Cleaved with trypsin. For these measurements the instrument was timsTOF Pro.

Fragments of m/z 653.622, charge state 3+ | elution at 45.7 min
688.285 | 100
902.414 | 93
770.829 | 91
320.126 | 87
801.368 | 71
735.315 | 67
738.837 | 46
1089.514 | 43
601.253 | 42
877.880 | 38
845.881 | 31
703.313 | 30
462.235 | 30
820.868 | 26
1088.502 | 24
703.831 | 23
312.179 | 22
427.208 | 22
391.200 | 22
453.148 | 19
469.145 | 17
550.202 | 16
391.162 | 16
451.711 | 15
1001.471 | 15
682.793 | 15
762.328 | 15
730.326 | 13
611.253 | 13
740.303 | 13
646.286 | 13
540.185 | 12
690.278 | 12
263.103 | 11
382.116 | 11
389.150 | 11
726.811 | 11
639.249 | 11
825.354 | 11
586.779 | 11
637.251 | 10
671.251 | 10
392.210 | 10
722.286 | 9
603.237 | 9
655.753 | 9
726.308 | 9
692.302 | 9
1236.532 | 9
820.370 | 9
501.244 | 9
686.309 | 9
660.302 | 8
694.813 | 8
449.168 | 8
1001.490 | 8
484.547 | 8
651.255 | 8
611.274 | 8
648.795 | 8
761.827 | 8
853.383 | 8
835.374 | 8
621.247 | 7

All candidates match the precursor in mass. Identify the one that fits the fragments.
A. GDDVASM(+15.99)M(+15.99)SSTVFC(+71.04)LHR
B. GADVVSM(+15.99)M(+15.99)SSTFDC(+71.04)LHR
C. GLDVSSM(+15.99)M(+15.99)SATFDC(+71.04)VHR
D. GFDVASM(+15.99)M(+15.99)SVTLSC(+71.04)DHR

D - GFDVASM(+15.99)M(+15.99)SVTLSC(+71.04)DHR.

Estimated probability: 0.99
What each peak is:
263.103  FD internal
312.179  y2
320.126  b3
427.208  y3
451.711  y7(2+)
453.148  ASM(+15.99)M(+15.99) internal
469.145  SM(+15.99)M(+15.99)S internal
501.244  y8(2+)
601.253  y4
660.302  b7-64
671.251  y5-17
682.793  y11-18(2+)
688.285  y5
703.313  y12-64(2+)
726.308  y12-18(2+)
726.811  y12-17(2+)
735.315  y12(2+)
738.837  y13-64(2+)
761.827  y13-18(2+)
762.328  y13-17(2+)
770.829  y13(2+)
801.368  y6
820.370  y14(2+)
845.881  y15-64(2+)
877.880  y15(2+)
902.414  y7
1001.490  y8
1088.502  y9